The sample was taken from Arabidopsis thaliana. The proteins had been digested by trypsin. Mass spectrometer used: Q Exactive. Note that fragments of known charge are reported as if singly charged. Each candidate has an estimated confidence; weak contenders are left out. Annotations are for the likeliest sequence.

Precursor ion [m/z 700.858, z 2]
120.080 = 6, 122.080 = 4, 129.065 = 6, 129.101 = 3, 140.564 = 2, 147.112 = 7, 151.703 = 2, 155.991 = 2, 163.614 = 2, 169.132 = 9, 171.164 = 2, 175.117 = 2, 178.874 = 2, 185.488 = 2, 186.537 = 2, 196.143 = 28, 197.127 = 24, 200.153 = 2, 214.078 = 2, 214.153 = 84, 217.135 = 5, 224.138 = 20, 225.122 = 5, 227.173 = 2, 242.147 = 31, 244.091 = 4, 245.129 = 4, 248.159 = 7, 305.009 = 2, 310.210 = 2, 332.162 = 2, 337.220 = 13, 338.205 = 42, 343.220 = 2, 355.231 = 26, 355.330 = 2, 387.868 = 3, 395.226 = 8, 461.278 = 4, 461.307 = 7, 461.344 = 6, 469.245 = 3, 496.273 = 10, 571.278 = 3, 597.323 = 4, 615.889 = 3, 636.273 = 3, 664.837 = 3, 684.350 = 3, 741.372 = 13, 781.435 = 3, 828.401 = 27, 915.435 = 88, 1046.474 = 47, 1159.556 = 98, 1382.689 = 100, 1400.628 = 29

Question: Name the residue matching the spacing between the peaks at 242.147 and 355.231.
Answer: Subtraction gives 113.084, which matches the residue mass of leucine or isoleucine (L/I) (113.084).

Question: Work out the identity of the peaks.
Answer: 147.112 y1 | 248.159 y2 | 395.226 y3 | 496.273 y4 | 597.323 y5 | 684.350 y6 | 741.372 y7 | 828.401 y8 | 915.435 y9 | 1046.474 y10 | 1159.556 y11 | 242.147 b2 | 355.231 b3 | 129.101 y1-H2O | 571.278 y11-H2O++ | 224.138 b2-H2O | 225.122 b2-NH3 | 337.220 b3-H2O | 338.205 b3-NH3 | 469.245 b4-NH3 | 214.153 a2 | 217.135 internal LM-CO | 227.173 internal IL | 245.129 internal LM | 332.162 internal LMS | 120.080 immonium F

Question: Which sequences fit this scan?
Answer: QILMSSGSTTFTK
Assignment confidence: high, 99%
Close rivals: none

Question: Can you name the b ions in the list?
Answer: b2 and b3.